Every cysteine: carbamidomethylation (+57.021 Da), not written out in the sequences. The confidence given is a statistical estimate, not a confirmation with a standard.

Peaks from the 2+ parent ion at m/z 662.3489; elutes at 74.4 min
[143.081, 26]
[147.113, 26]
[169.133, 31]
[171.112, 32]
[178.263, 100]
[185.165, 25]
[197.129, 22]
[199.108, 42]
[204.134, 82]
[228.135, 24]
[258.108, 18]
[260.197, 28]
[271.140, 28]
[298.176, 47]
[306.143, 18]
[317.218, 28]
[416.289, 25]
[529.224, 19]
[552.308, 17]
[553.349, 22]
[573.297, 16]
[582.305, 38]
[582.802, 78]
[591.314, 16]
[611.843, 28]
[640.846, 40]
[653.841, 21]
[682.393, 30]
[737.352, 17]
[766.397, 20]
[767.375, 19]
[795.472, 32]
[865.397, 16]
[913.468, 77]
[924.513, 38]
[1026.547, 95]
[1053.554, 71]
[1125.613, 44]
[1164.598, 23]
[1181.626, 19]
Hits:
#1 [Carbamyl]-VQEEIEHVIGK: 90%
Modified residues: carbamylation on the N-terminus | Theoretical neutral mass: 1322.6830 Da | Explained intensity: 48% | Cleavages seen: 10 of 10 | Precursor neutral mass: 1322.683 Da | Stretches of unproven order: none
Matched peaks:
- 143.081: b_1
- 147.113: y_1
- 171.112: internal IG
- 204.134: y_2
- 258.108: internal QE
- 271.140: b_2
- 317.218: y_3
- 416.289: y_4
- 529.224: b_4
- 553.349: y_5
- 582.305: y_10-H2O^2
- 582.802: y_10-NH3^2
- 591.314: y_10^2
- 653.841: p-NH3^2
- 682.393: y_6
- 795.472: y_7
- 924.513: y_8
- 1053.554: y_9
- 1164.598: y_10-NH3
- 1181.626: y_10

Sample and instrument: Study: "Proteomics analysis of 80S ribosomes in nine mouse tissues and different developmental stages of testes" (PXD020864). Sample origin: Mus musculus. The sample: material: liver; time: adult; extract: 80S ribosome (monosome) proteins. Proteins were cut into peptides with trypsin. Which instrument and fragmentation? Orbitrap Fusion Lumos and HCD.